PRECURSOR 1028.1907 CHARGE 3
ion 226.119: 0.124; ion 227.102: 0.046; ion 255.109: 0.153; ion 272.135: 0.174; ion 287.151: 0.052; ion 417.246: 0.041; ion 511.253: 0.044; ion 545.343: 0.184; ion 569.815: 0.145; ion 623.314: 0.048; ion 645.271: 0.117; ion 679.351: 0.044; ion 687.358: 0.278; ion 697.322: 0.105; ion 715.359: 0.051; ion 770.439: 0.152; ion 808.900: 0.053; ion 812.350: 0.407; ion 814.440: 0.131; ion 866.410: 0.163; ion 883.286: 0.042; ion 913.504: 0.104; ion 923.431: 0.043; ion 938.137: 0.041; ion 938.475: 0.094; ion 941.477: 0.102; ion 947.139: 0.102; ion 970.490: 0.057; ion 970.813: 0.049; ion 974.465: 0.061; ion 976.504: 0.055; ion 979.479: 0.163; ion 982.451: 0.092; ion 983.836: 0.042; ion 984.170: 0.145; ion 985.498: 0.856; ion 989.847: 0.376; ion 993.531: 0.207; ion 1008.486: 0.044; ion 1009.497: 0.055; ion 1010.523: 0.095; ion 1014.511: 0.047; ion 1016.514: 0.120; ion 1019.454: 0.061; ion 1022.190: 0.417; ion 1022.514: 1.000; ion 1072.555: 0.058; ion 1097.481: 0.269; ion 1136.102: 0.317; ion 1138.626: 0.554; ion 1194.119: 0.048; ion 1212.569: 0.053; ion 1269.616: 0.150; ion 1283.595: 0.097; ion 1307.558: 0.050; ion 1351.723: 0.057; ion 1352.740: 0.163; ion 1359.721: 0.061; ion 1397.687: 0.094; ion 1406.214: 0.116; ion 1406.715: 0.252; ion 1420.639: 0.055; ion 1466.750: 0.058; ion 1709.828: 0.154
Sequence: unidentified
Precursor neutral mass: 3081.550 Da

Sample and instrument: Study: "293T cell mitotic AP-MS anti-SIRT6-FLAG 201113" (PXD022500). Sample organism: Homo sapiens. Conditions of this sample: strain: HEK293T; material: cells; treatment: paclitaxel (mitotic arrest); time: mitosis; medium: DMEM with 10% fetal bovine serum; extract: anti-FLAG immunoprecipitation, in-gel digest. The protease here was trypsin. Instrument: Q Exactive HF; fragmentation: HCD.